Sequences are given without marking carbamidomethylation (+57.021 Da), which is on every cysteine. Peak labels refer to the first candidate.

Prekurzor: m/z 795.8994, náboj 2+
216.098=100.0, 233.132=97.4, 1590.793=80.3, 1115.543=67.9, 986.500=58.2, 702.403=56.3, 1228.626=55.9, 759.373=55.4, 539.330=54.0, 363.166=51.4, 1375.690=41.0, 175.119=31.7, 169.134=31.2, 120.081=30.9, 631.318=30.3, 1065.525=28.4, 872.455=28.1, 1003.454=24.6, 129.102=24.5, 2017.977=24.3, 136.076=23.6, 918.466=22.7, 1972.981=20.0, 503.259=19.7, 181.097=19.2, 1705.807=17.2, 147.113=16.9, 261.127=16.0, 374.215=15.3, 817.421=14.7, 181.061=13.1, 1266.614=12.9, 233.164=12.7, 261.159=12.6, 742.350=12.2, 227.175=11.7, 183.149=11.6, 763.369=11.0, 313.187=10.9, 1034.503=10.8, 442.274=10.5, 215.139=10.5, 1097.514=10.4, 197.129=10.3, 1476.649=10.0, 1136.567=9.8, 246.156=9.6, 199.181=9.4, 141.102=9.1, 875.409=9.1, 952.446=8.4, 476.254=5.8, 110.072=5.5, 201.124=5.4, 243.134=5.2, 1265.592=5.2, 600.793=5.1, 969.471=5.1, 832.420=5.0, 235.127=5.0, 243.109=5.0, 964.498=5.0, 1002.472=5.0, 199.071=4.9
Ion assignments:
- y1, 175.119
- y2, 246.156
- y3, 374.215
- y4, 503.259
- y5, 631.318
- y6, 759.373
- y7, 872.455
- y8, 986.500
- y9, 1115.543
- y10, 1228.626
- y11, 1375.690
- b2, 216.098
- b3, 363.166
- b4, 476.254
- b7, 832.420
- y6-NH3, 742.350
- y8-NH3, 969.471
- b2-NH3, 199.071
- p, 1590.793
- int. LE-CO, 215.139
- int. FL-CO, 233.164
- int. LE, 243.134
- int. FL, 261.159
- Imm-F, 120.081
Putative peptide: SQFLENLQQEQAR, 99%
Bonds covered: 11 of 12
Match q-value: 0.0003
Order not fixed by the main ion series: S1-Q2

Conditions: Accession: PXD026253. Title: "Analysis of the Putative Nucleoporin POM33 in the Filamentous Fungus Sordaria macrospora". Derived from Sordaria macrospora. The sample: material: mycelium; medium: biomalt maize medium (BMM), liquid; time: 3 days growth; extract: anti-TagRFP-T pulldown, in-gel tryptic digest. Cleaved with trypsin. Which instrument? Q Exactive HF. Fragments with a clear isotope pattern were recalculated as singly charged ions.